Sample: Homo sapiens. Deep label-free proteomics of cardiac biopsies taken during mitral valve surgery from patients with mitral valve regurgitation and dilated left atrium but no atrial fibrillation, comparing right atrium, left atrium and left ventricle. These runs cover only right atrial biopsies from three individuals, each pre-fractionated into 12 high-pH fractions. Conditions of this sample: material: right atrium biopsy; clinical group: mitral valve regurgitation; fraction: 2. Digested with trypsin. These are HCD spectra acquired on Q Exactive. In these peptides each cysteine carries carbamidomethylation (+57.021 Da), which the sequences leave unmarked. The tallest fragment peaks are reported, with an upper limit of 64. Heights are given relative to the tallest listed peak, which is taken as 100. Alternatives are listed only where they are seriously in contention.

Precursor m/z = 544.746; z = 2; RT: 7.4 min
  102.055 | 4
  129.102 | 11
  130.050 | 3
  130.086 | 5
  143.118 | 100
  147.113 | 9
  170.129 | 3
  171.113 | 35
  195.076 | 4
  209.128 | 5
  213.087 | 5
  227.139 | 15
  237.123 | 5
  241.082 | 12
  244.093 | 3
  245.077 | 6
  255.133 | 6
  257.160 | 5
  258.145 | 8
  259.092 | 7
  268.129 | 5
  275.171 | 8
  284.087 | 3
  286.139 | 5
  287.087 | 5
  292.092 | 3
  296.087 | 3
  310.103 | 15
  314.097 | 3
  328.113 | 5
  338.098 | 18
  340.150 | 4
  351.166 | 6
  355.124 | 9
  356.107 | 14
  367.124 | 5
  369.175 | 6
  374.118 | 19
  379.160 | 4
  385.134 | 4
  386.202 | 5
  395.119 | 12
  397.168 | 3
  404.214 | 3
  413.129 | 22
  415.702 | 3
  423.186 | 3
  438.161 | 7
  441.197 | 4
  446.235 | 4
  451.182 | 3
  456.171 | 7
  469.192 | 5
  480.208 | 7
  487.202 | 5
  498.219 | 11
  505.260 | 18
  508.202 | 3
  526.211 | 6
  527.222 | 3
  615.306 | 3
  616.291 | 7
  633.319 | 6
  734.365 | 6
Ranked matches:
- [-17.0265]-QENTQTEQK	99%
Explained intensity: 29%
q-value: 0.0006
Protein's organism: Homo sapiens
Precursor neutral mass: 1087.477 Da
Order not fixed by the main ion series: Q1-E2
Interpreted peaks:
ion	m/z
y1 +K	147.113
y2 +Q	275.171
y3 +E	404.214
y4 +T	505.260
y5 +Q	633.319
y6 +T	734.365
b2 +[-17.0265]-QE	241.082
b3 +N	355.124
b4 +T	456.171
y1-H2O	129.102
y1-NH3	130.086
y2-H2O	257.160
y2-NH3	258.145
y3-H2O	386.202
y5-H2O	615.306
y5-NH3	616.291
y7-H2O^2	415.702
b3-NH3	338.098
b4-H2O	438.161
a2	213.087
imm. E	102.055